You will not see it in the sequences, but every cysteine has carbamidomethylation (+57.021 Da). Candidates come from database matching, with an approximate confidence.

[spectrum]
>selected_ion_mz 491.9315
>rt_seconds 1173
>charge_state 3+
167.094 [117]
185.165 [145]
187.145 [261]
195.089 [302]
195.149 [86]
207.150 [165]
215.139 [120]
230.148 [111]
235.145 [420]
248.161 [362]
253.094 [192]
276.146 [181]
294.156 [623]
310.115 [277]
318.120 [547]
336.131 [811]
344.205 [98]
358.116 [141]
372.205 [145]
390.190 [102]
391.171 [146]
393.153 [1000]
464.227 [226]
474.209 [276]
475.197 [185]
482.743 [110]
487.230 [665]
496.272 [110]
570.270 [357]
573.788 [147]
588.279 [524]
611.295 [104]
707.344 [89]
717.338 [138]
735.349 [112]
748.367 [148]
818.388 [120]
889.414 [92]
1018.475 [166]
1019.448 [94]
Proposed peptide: LTLKEEQEINEK (strong)
Calculated mass: 1472.7722 Da
Mass error: +0.3 ppm
Matched intensity: 8%
Bonds covered: 4 of 11
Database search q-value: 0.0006
Order not shown by the fragments: L1-T2, E6-K12
Explained peaks: y7 = 889.414; y8 = 1018.475; y9++ = 573.788; b2 = 215.139; a2 = 187.145

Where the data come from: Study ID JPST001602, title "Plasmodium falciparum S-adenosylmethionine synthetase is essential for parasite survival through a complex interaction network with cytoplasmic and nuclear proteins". The study characterises S-adenosylmethionine synthetase (PfSAMS) of Plasmodium falciparum with a conditional knockdown and proximity-dependent biotin identification (BioID). Parasite lines expressing PfSAMS fused to GFP-BirA were biotin-labelled, and biotinylated proteins from schizonts or gametocytes were enriched on streptavidin and compared with controls to define the PfSAMS interaction network. Sample details: organism: Plasmodium falciparum; strain: NF54; extract: streptavidin pull-down of biotinylated proteins; method: nanoLC-MS/MS Orbitrap Exploris 480 DDA positive mode. Enzymatic digestion was performed using trypsin. Fragment ions were generated by HCD.